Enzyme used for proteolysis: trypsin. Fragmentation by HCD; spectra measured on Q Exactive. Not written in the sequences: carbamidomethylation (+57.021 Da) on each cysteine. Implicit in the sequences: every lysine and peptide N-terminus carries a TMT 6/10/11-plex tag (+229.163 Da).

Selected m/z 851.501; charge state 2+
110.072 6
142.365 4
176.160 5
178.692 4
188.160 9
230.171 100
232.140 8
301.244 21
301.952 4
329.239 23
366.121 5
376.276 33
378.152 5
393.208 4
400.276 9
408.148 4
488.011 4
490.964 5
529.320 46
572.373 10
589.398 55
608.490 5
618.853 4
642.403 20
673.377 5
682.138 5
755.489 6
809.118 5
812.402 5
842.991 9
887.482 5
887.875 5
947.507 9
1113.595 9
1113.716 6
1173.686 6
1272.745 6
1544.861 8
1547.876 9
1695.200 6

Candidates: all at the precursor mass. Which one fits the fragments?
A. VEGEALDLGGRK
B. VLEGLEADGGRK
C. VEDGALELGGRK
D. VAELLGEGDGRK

The answer is D, VAELLGEGDGRK. Count of matched b and y ions: 4 for A, 4 for B, 4 for C and 10 for D.

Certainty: 99%
Interpreted peaks: 376.28 [y1] | 589.40 [y3] | 947.51 [y7] | 1173.69 [y9] | 329.24 [b1] | 400.28 [b2] | 529.32 [b3] | 642.40 [b4] | 755.49 [b5] | 1113.60 [b9] | 572.37 [y3-NH3] | 301.24 [a1] | 842.99 [precursor-NH3++] | 230.17 [whole tag]